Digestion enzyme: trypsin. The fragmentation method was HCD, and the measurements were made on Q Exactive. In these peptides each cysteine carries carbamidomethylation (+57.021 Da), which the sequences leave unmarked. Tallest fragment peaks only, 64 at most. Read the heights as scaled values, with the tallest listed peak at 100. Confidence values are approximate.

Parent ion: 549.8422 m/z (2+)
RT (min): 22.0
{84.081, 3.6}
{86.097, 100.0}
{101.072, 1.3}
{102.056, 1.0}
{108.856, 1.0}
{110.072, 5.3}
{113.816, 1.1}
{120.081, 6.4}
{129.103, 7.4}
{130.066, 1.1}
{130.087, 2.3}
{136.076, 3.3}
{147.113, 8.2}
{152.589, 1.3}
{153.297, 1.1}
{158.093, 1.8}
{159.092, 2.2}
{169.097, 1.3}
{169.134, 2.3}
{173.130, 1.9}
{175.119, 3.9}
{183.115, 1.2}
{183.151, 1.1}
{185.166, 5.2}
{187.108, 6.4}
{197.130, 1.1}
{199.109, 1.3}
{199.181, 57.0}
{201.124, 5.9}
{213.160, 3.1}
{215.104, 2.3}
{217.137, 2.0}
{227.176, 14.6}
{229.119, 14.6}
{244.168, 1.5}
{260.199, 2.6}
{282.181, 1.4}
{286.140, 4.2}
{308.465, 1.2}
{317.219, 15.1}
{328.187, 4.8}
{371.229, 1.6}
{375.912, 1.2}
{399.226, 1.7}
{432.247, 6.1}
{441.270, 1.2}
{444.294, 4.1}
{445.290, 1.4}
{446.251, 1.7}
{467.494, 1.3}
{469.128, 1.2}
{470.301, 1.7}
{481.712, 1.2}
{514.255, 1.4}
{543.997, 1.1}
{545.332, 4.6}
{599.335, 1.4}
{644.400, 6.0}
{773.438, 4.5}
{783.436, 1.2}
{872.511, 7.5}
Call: LIVEVLDGLK (prob. 0.99)
Mods: none; Intensity explained: 79%; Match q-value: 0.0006; Precursor neutral mass: 1097.670 Da; Stretches of unproven order: none
Peak identities: y1 147.113; y2 260.199; y3 317.219; y4 432.247; y5 545.332; y6 644.400; y7 773.438; y8 872.511; b2 227.176; y1-H2O 129.103; y1-NH3 130.087; a2 199.181; internal IV-CO 185.166; internal VE-CO 201.124; internal IV 213.160; internal VE 229.119; internal LDG 286.140; internal VEV 328.187; internal LDGL 399.226; internal IVEV 441.270; immonium K-NH3 84.081; immonium L/I 86.097; immonium E 102.056